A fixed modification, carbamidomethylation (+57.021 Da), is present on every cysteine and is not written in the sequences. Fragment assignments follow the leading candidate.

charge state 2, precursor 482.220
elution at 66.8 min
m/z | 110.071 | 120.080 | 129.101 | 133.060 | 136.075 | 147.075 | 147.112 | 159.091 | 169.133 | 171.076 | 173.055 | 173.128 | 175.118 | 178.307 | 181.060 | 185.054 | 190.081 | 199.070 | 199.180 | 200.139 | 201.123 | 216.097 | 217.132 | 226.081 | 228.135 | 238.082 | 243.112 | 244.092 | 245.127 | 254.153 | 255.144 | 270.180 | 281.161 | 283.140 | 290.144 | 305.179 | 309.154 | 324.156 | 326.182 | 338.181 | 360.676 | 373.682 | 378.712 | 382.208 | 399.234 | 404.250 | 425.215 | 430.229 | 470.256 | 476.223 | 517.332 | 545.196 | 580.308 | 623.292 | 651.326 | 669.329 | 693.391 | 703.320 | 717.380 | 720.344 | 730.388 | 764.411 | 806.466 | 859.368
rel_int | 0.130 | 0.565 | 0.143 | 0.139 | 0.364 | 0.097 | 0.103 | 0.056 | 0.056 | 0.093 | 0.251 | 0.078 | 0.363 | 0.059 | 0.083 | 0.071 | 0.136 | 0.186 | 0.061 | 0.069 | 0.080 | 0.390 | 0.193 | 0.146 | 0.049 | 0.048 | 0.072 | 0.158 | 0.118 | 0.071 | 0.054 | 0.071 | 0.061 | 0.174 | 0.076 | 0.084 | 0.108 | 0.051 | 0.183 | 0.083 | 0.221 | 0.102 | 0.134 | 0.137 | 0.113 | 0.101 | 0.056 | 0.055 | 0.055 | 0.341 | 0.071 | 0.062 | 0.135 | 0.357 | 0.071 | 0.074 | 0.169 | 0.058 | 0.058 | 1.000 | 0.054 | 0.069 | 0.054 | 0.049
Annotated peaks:
  120.080 immonium F
  159.091 immonium W
  175.118 y1
  216.097 a2
  217.132 int(PF-28)
  226.081 b2-18
  244.092 b2
  245.127 int(PF)
  290.144 y2
  360.676 y5^2
  476.223 y3
  623.292 y4
  703.320 y5-17
  720.344 y5
Interpretation: NEPFWDR
Certainty: secure
Calculated monoisotopic mass: 962.4246 Da
Matched intensity: 45%
Cleavages seen: 5 of 6

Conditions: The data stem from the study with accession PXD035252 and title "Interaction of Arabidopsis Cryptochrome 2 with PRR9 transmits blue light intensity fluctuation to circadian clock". Source organism: Arabidopsis thaliana. Sample conditions: genotype: PRR9:PRR9-GFP transgenic; material: seedlings; treatment: blue light 40 µmol m-2 s-1; time: 5 h blue light from ZT0 (ZT5); medium: MS medium with 3% sucrose; extract: GFP-Trap immunoprecipitation of PRR9-GFP, on-bead trypsin digest. Protease for the digest: trypsin. Setup: Orbitrap Fusion Lumos, HCD.